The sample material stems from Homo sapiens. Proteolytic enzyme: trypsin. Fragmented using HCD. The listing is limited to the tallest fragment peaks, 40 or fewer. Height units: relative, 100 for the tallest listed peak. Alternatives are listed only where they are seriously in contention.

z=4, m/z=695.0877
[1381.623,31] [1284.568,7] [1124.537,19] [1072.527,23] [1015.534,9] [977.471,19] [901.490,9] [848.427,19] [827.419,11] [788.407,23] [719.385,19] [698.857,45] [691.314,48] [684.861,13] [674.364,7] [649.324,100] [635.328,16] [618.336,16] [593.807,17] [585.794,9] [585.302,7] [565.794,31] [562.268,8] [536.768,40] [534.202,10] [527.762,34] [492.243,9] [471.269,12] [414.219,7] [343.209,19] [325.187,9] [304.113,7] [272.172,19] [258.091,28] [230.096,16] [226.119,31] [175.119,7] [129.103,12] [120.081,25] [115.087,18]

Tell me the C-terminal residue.
R (arginine).

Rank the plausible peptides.
ARPHEHVSSAPQVPC[+57.0215]FEETFQAPR, 99%

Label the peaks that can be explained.
120.08 → imm F
175.12 → y1+
226.12 → internal-PQ
230.10 → internal-PC[+57.0215]-CO
258.09 → internal-PC[+57.0215]
272.17 → y2+
325.19 → internal-PQV
343.21 → y3+
414.22 → b7++
471.27 → y4+
492.24 → b9-H2O++
527.76 → b10-H2O++
534.20 → internal-PC[+57.0215]FE
536.77 → b10++
618.34 → y5+
649.32 → b12++
691.31 → y11++
698.86 → b13++
719.39 → y6+
827.42 → b7+
848.43 → y7+
977.47 → y8+
1072.53 → b10+
1124.54 → y9+
1284.57 → y10+
1381.62 → y11+

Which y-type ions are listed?
y1, y2, y3, y4, y5, y6, y7, y8, y9, y10 and y11.

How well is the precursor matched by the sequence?
Error in ppm: +2.8 (calculated m/z 695.0858).

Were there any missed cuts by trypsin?
The peptide contains none.